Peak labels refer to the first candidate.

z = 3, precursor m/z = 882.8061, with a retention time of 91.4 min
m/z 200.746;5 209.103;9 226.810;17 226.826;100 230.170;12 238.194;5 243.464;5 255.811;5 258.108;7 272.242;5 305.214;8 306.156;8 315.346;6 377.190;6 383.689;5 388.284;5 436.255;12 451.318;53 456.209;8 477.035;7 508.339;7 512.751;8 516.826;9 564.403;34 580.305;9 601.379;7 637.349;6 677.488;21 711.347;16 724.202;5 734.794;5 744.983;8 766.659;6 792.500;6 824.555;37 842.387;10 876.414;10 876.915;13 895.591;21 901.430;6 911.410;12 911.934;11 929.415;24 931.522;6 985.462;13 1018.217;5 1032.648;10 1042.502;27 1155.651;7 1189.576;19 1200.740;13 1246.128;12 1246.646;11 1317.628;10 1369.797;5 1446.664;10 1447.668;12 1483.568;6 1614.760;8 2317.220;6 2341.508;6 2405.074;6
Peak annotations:
| m/z | ion |
|---|---|
| 451.318 | y1 +K(tmtpro) |
| 564.403 | y2 +I |
| 677.488 | y3 +L |
| 824.555 | y4 +F |
| 895.591 | y5 +A |
| 1032.648 | y6 +H |
| 516.826 | y6 2+ |
| 1200.740 | y8 +PA |
| 436.255 | b1 +(tmtpro)-M |
| 580.305 | b3 +GS |
| 711.347 | b4 +M |
| 842.387 | b5 +M |
| 929.415 | b6 +S |
| 1042.502 | b7 +L |
| 1189.576 | b8 +F |
| 1317.628 | b9 +Q |
| 1446.664 | b10 +E |
| 1614.760 | b12 +PA |
| 876.414 | b13 2+ +H |
| 911.934 | b14 2+ +A |
| 985.462 | b15 2+ +F |
| 911.410 | b6-H2O |
| 901.430 | a6 |
| 209.103 | int. AH |
| 258.108 | int. QE |
| 306.156 | int. PAH |
| 377.190 | int. PAHA |
| 305.214 | tag ion |
| 876.915 | b13 2+ iso1 |
| 1447.668 | b10 iso1 |
Assignment: (tmtpro)-MGSMMSLFQEPAHAFLIK(tmtpro)
Confidence: 99%
Modified residues: a TMTpro tag on the N-terminus and a TMTpro tag on K18
Formula: C108[13C]14H194N24[15N]4O30S3
Monoisotopic mass: 2645.4029 Da
Precursor mass error: -2.4 ppm
Bonds covered: 15 of 17
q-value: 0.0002
Taxon: Bdellovibrio bacteriovorus
Precursor neutral mass: 2645.396 Da
Stretches of unproven order: G2-S3, P11-A12

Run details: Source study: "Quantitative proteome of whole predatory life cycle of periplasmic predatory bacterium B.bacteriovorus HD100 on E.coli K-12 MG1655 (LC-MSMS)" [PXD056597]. Biological source: Bdellovibrio bacteriovorus HD100. Sample conditions: strain: HD100 and K-12 MG1655; material: cell pellet; genotype: wild type; medium: Ca/HEPES buffer. enzyme=trypsin. The data come from Orbitrap Fusion Lumos.